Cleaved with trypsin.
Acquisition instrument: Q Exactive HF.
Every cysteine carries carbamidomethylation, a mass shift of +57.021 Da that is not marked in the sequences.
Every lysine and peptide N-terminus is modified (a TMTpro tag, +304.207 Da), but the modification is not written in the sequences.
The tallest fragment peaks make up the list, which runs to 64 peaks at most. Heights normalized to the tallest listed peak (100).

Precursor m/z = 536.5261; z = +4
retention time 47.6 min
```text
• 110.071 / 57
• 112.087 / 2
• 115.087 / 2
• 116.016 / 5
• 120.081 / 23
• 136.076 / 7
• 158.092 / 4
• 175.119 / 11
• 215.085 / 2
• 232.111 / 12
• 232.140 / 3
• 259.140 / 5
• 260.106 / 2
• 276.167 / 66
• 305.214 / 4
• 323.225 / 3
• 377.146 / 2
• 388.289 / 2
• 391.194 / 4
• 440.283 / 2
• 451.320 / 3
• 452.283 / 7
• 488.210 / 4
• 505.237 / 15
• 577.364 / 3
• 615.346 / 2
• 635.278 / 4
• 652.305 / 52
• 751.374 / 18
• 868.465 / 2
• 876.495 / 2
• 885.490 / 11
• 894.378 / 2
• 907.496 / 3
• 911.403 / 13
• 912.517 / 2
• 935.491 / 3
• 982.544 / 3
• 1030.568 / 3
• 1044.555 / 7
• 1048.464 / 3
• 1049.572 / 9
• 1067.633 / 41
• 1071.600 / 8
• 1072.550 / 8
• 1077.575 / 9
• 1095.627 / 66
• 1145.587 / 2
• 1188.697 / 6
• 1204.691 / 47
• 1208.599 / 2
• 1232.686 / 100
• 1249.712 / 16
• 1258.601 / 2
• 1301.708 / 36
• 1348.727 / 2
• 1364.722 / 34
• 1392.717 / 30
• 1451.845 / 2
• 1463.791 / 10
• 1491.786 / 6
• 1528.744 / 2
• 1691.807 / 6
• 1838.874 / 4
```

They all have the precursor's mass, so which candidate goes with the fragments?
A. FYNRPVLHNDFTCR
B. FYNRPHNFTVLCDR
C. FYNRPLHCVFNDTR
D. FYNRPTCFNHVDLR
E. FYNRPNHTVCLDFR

C, namely FYNRPLHCVFNDTR. Ion matches (b and y): 8 for A, 8 for B, 19 for C, 8 for D and 8 for E.

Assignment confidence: 0.99
Ions assigned:
  175.119 y1
  276.167 y2
  391.194 y3
  505.237 y4
  652.305 y5
  751.374 y6
  911.403 y7
  1048.464 y8
  1258.601 y10
  1528.744 y12
  1691.807 y13
  452.283 b1
  615.346 b2
  885.490 b4
  982.544 b5
  1095.627 b6
  1232.686 b7
  1392.717 b8
  1491.786 b9
  158.092 y1-NH3
  259.140 y2-NH3
  488.210 y4-NH3
  635.278 y5-NH3
  894.378 y7-NH3
  868.465 b4-NH3
  1067.633 a6
  1204.691 a7
  1364.722 a8
  1463.791 a9
  232.111 internal CV-CO
  260.106 internal CV
  377.146 internal FND
  110.071 imm H
  112.087 imm R-NH3
  120.081 imm F
  136.076 imm Y
  305.214 whole tag